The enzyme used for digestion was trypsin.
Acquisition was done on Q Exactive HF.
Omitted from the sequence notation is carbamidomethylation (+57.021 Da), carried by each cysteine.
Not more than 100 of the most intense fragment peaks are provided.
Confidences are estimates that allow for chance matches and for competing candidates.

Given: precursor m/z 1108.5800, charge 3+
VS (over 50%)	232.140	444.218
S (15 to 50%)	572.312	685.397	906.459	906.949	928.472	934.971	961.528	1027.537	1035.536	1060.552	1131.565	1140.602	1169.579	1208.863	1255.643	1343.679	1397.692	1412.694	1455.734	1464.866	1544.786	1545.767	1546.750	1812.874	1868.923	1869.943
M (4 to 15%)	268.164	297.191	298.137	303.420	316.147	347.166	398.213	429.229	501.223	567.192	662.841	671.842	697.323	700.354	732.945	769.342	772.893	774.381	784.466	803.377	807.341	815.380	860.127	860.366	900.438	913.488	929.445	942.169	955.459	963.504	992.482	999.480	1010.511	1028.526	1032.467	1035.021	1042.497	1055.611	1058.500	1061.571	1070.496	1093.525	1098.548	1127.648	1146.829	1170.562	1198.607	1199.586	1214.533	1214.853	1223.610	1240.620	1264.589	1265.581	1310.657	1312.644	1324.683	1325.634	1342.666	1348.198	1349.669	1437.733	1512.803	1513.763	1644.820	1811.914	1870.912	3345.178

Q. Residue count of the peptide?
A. Its length is 31 residues.

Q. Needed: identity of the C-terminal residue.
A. R (arginine).

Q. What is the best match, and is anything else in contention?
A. SLNGEKADIVLDSIGPAVFSSYFEVLKPN[Deamidated]GR
Confidence: 99%

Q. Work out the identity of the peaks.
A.
ion	m/z
y2	232.140
y3	347.166
y4	444.218
y5	572.312
y6	685.397
y7	784.466
y8	913.488
y9	1060.552
y10	1223.610
y11	1310.657
y12	1397.692
y13	1544.786
y13^2	772.893
y16	1811.914
y16^2	906.459
y17	1868.923
y17^2	934.971
y19^2	1035.021
y22^2	1198.607
y25^2	1348.198
b5	501.223
b7	700.354
b8	815.380
b9	928.472
b10	1027.537
b12	1255.643
b13	1342.666
b13^2	671.842
b14	1455.734
b15	1512.803
y21-17^2	1140.602
b3-17	298.137
b10-17	1010.511
b13-18	1324.683
b13-17	1325.634
b13-18^2	662.841
b14-18	1437.733
int IGP	268.164
int LDS	316.147
int LDSI	429.229
b13 iso1	1343.679

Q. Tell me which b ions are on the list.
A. b5, b7, b8, b9, b10, b12, b13, b14 and b15.

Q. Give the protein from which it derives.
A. Oxidoreductase (BATR1942_07305, A0ABN3Z8R7), residues 216 to 246.